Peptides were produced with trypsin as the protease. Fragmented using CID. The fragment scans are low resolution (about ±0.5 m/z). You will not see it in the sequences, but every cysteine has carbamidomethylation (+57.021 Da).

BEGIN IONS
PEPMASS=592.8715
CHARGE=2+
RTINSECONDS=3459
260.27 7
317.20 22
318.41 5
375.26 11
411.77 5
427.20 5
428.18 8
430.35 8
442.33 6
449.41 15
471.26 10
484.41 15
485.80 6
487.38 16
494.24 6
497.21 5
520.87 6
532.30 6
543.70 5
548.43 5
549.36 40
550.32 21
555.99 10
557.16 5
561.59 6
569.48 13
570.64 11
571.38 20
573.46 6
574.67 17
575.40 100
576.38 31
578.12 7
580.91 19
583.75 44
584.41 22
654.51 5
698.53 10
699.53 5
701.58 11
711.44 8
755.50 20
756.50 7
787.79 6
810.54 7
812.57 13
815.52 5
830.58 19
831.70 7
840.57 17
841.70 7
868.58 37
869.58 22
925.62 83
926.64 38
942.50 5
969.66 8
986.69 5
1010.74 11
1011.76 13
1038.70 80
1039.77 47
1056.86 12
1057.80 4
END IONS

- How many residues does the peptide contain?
  Peptide length = 11 residues.

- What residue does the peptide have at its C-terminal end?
  K, lysine.

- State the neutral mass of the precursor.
  From (m/z − 1.00728) × 2 we get 1183.728 Da.

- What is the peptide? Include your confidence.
  VVREITGLGLK
Match probability: 99%
Alternative assignments: n/a

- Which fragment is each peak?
  m/z 260.27: y2
m/z 317.20: y3
m/z 430.35: y4
m/z 484.41: b4
m/z 487.38: y5
m/z 569.48: a5
m/z 571.38: y6-17
m/z 583.75: precursor-18^2
m/z 698.53: b6
m/z 699.53: b6 M+1
m/z 701.58: y7
m/z 755.50: b7
m/z 756.50: b7 M+1
m/z 812.57: y8-18
m/z 830.58: y8
m/z 831.70: y8 M+1
m/z 840.57: a8
m/z 868.58: b8
m/z 869.58: b8 M+1
m/z 925.62: b9
m/z 926.64: b9 M+1
m/z 969.66: y9-17
m/z 986.69: y9
m/z 1010.74: a10
m/z 1038.70: b10
m/z 1039.77: b10 M+1

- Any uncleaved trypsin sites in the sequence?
  1 skipped, after R3.

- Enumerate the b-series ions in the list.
  b4, b6, b7, b8, b9 and b10.

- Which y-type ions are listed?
  y2, y3, y4, y5, y7, y8 and y9.